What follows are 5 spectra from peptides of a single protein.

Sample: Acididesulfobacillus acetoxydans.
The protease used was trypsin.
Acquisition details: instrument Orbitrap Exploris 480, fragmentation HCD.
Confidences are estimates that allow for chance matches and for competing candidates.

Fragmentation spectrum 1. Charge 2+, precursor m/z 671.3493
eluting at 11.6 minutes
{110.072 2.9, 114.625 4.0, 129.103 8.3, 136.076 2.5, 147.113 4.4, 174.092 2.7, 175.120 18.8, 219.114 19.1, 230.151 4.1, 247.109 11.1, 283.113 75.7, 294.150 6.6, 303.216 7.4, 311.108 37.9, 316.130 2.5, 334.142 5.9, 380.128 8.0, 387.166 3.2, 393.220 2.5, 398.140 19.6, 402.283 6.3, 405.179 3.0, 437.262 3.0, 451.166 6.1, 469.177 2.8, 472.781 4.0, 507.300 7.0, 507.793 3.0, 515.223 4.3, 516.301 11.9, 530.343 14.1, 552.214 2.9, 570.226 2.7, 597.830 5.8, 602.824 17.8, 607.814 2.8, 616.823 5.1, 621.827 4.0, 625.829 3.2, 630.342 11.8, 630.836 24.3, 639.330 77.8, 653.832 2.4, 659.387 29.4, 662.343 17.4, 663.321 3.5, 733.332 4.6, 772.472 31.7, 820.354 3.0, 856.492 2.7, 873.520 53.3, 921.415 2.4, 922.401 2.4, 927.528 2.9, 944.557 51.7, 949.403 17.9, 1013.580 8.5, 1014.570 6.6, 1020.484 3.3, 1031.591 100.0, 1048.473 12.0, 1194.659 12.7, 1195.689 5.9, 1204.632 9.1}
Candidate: M[+15.9949]YSATLEQVKR
Confidence: very high
Other contenders: none in contention
Peak labels: immonium Y at 136.076, y1 at 175.120, b2-64 at 247.109, a2 at 283.113, y2 at 303.216, b2 at 311.108, b3-64 at 334.142, b3-18 at 380.128, b3 at 398.140, y3 at 402.283, b4-64 at 405.179, y7^2 at 437.262, b4-18 at 451.166, b4 at 469.177, y8^2 at 472.781, y9^2 at 516.301, y4 at 530.343, b5-18 at 552.214, b5 at 570.226, y10^2 at 597.830, y5 at 659.387, parent-18^2 at 662.343, y6 at 772.472, y7-17 at 856.492, y7 at 873.520, b8-18 at 922.401, y8-17 at 927.528, y8 at 944.557, y9-18 at 1013.580, y9-17 at 1014.570, y9 at 1031.591, y10 at 1194.659
Further peaks fit a co-eluting peptide: RQDDFASEVM[+15.9949]K, 2+, precursor 671.31. Ions: y1 at 147.113, y2 at 294.150, y3 at 393.220, b4 at 515.223, b6 at 733.332, b8 at 949.403, b9 at 1048.473

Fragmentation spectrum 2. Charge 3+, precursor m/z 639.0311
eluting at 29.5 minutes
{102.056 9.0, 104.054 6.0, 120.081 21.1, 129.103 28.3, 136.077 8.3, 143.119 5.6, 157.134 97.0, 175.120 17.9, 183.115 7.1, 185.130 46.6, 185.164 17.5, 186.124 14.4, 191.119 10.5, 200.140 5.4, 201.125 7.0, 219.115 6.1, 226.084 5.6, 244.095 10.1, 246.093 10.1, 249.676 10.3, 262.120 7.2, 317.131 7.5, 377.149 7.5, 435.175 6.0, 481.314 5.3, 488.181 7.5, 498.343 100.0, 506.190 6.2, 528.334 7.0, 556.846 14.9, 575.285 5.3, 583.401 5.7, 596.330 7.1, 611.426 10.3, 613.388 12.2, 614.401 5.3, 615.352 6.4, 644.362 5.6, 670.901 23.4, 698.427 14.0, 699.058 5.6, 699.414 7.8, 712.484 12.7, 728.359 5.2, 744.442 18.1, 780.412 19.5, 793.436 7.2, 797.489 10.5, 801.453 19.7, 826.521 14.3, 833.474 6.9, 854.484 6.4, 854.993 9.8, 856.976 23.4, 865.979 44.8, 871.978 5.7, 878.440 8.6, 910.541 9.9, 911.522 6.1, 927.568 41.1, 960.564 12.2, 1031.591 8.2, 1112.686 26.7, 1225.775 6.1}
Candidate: AIENFDIGKTNTIPLIR
Confidence: very high
Other contenders: none in contention
Peak labels: immonium E at 102.056, immonium F at 120.081, a2 at 157.134, y1 at 175.120, b2 at 185.130, int(GK) at 186.124, int(EN-18) at 226.084, int(EN) at 244.095, y4^2 at 249.676, int(NF) at 262.120, int(NFD) at 377.149, y4-17 at 481.314, y4 at 498.343, int(ENFD) at 506.190, y9^2 at 528.334, y10^2 at 556.846, b5 at 575.285, y5 at 611.426, y11^2 at 613.388, y16^3 at 615.352, y12^2 at 670.901, y13^2 at 744.442, y14^2 at 801.453, y7 at 826.521, y15-18^2 at 856.976, y15^2 at 865.979, y8-17 at 910.541, y8 at 927.568, y10 at 1112.686, y11 at 1225.775
Further peaks fit a co-eluting peptide: MNAYVDVVIPR, 2+, precursor 638.84. Ions: b2 at 246.093, b3 at 317.131, y6 at 698.427, y7 at 797.489, y8 at 960.564, y9 at 1031.591

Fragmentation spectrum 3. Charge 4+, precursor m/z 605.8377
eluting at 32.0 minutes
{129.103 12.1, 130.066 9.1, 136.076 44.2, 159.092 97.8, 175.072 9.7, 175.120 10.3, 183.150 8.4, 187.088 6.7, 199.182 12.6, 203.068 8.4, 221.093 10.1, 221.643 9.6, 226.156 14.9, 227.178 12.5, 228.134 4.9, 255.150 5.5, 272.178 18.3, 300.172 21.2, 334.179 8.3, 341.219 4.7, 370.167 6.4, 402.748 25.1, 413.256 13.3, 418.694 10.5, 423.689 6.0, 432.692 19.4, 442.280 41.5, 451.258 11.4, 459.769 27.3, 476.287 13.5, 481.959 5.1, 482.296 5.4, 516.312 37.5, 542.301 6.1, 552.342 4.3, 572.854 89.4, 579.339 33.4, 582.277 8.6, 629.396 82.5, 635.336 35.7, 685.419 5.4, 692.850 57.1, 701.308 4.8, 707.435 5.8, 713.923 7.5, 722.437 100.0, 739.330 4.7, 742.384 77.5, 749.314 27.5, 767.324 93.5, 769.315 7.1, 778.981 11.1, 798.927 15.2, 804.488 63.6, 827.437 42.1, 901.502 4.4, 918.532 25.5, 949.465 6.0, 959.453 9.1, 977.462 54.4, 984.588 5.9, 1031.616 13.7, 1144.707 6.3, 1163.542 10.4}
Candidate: DSGEKSYPIWLLLNPKHPAVR
Confidence: very high
Other contenders: none in contention
Peak labels: immonium Y at 136.076, immonium W at 159.092, a2 at 175.072, y1 at 175.120, int(LL-28) at 199.182, b2 at 203.068, y4^2 at 221.643, int(PK) at 226.156, int(LL) at 227.178, int(LN) at 228.134, int(IW-28) at 272.178, int(IW) at 300.172, int(LLN) at 341.219, y7^2 at 402.748, int(IWL) at 413.256, b8-18^2 at 423.689, b8^2 at 432.692, y4 at 442.280, y8-17^2 at 451.258, y8^2 at 459.769, y12^3 at 481.959, y12^3 13C at 482.296, y9^2 at 516.312, y10^2 at 572.854, y5 at 579.339, b10^2 at 582.277, y11^2 at 629.396, y6 at 707.435, y12-17^2 at 713.923, y12^2 at 722.437, a7 at 739.330, b7-18 at 749.314, b7 at 767.324, y13^2 at 778.981, y7 at 804.488, y8-17 at 901.502, y8 at 918.532, a9 at 949.465, b9-18 at 959.453, b9 at 977.462, y9 at 1031.616, y10 at 1144.707, b10 at 1163.542

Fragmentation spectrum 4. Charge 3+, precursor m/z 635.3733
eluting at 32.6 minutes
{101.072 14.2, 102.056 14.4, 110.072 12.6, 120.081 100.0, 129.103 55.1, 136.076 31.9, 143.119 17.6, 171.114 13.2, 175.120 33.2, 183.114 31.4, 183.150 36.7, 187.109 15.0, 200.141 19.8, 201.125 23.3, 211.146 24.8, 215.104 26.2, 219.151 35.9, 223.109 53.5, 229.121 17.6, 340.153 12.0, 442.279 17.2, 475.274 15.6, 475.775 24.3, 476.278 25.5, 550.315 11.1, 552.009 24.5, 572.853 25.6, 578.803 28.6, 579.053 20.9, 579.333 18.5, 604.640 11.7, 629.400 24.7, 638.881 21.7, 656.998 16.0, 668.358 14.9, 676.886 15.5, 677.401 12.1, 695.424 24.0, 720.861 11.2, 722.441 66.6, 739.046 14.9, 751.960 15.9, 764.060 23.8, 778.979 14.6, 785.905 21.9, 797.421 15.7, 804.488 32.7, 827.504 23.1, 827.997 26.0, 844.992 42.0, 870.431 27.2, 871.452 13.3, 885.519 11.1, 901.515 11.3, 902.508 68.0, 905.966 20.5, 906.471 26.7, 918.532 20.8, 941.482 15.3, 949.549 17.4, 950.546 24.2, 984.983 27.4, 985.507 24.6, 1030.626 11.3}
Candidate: SYPIWLLLNPKHPAVR
Confidence: very high
Other contenders: none in contention
Peak labels: immonium H at 110.072, immonium Y at 136.076, y1 at 175.120, a2 at 223.109, y4 at 442.279, y14^3 at 552.009, y10^2 at 572.853, y5 at 579.333, y11^2 at 629.400, y12^2 at 722.441, y13^2 at 778.979, y7 at 804.488, y14^2 at 827.504, y8 at 918.532

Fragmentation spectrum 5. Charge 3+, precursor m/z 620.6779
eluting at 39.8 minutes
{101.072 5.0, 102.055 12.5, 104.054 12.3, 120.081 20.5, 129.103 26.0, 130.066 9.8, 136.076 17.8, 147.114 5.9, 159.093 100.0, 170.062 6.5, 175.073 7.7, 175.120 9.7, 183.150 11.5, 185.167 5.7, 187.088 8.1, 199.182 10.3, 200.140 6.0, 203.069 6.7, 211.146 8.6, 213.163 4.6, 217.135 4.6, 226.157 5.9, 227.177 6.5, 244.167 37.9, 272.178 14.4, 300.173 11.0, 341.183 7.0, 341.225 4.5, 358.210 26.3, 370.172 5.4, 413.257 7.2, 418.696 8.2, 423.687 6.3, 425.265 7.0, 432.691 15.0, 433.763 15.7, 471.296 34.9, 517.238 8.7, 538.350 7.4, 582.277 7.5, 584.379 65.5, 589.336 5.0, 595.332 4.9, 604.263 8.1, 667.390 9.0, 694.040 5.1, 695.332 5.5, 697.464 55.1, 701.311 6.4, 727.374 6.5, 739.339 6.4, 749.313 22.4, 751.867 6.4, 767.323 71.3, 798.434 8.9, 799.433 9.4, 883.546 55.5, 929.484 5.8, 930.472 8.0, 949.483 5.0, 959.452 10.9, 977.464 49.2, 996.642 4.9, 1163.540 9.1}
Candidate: DSGEKSYPIWLLLNPK
Confidence: high
Other contenders: none in contention
Peak labels: immonium E at 102.055, y1-18 at 129.103, immonium Y at 136.076, y1 at 147.114, immonium W at 159.093, a2 at 175.073, int(PI-28) at 183.150, int(LL-28) at 199.182, b2 at 203.069, int(PI) at 211.146, y2-18 at 226.157, int(LL) at 227.177, y2 at 244.167, int(IW-28) at 272.178, int(IW) at 300.173, y3-17 at 341.183, y3 at 358.210, int(IWL) at 413.257, b8-18^2 at 423.687, b8^2 at 432.691, y7-17^2 at 433.763, y4 at 471.296, b5 at 517.238, b10^2 at 582.277, y5 at 584.379, b6 at 604.263, y6 at 697.464, b7-18 at 749.313, b7 at 767.323, y7 at 883.546, b9-18 at 959.452, b9 at 977.464, y8 at 996.642, b10 at 1163.540
Further peaks fit a co-eluting peptide: FPLLSDQEMMELLHR, 3+, precursor 620.32. Ions: y1 at 175.120, y3 at 425.265, y4 at 538.350, y5 at 667.390, y6 at 798.434

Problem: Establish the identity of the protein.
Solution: Uncharacterized protein (DEACI_0572, A0A8S0VVP9).

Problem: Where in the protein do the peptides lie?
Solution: MYSATLEQVKR (1-11), DSGEKSYPIWLLLNPK (12-27), DSGEKSYPIWLLLNPKHPAVR (12-32), SYPIWLLLNPKHPAVR (17-32), AIENFDIGKTNTIPLIR (140-156).

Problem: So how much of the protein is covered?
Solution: Coverage = 49/203 residues = 24%.